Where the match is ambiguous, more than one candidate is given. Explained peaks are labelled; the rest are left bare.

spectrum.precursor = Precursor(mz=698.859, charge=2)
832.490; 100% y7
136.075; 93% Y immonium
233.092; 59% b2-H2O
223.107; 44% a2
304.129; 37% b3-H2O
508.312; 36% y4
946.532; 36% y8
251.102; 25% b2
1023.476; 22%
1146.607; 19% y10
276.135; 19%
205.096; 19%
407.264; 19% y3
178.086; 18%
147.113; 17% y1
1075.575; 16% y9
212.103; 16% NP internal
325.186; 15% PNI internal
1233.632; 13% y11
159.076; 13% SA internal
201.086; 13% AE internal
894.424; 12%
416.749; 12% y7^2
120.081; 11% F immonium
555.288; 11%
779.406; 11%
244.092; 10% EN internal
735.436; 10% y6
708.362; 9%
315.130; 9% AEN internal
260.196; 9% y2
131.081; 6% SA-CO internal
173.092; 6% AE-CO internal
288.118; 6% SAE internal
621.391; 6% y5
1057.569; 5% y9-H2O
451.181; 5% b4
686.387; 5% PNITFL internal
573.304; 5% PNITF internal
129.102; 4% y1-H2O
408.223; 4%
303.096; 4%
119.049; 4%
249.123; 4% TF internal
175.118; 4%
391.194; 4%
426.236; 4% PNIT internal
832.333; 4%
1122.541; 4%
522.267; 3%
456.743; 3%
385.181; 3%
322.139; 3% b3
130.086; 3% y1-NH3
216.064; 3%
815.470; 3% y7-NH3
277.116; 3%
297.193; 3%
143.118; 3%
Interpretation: YSAENPNITFLK
Chance of being right: 0.99
Mods: none
Monoisotopic mass: 1395.7034 Da
Cleavages seen: 11 of 11
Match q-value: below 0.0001

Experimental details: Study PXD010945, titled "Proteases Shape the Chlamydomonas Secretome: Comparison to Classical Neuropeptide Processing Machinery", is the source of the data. Sample: Chlamydomonas reinhardtii. Sample details: material: soluble secretome of mating gametes; extract: SDS-PAGE gel slice, tryptic digest. Cleaved with trypsin. Spectrometer: Orbitrap Fusion.